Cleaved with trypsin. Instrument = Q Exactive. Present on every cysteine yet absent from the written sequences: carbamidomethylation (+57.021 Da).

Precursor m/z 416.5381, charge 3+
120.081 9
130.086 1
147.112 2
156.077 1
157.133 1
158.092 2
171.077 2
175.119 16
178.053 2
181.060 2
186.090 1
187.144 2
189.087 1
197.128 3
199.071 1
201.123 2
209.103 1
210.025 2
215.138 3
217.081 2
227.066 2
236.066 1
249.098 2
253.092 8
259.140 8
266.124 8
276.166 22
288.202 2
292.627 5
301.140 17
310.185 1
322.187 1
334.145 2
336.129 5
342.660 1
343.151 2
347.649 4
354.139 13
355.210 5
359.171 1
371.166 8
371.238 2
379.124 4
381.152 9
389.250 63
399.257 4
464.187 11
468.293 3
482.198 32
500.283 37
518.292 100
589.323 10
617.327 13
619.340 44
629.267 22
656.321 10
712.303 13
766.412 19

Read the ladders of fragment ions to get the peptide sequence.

The neutral mass calculated from the precursor m/z 416.5381 and charge 3+ is 1246.592 Da.

Reading from the C-terminal end, the y series starts at water plus a proton (19.018):
y1 175.119: +156.101 = R
y2 276.166: +101.047 = T
y3 389.250: +113.084 = L/I
y4 518.292: +129.042 = E
y5 619.340: +101.048 = T
y6 766.412: +147.072 = F
What remains between the final y ion and the whole peptide (MH+)? 481.19 = a stretch of undetermined residues

The b series is read from the N-terminus and starts from a proton (1.007):
b2 217.081: +216.074 = a gap, perhaps D + T, or E + S
b3 354.139: +137.058 = H
b4 482.198: +128.059 = Q
b5 629.267: +147.069 = F

So far the sequence reads [gap 216.074]HQFTELTR, with masses in place of the unread parts. L stands for leucine or isoleucine, which have the same mass.

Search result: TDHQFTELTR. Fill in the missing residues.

Gap 216.074 -> TD (216.075)
Total: 1246.594 Da calculated, 1246.592 Da from the precursor.

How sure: confident
Annotation:
| m/z | ion |
|---|---|
| 120.081 | imm(F) |
| 158.092 | y(1)-17 |
| 175.119 | y(1) |
| 187.144 | int. LT-28 |
| 189.087 | a(2) |
| 197.128 | int. LT-18 |
| 199.071 | b(2)-18 |
| 215.138 | int. LT |
| 217.081 | b(2) |
| 253.092 | int. DH |
| 259.140 | y(2)-17 |
| 266.124 | int. HQ |
| 276.166 | y(2) |
| 336.129 | b(3)-18 |
| 354.139 | b(3) |
| 371.238 | y(3)-18 |
| 381.152 | int. DHQ |
| 389.250 | y(3) |
| 464.187 | b(4)-18 |
| 482.198 | b(4) |
| 500.283 | y(4)-18 |
| 518.292 | y(4) |
| 619.340 | y(5) |
| 629.267 | b(5) |
| 712.303 | b(6)-18 |
| 766.412 | y(6) |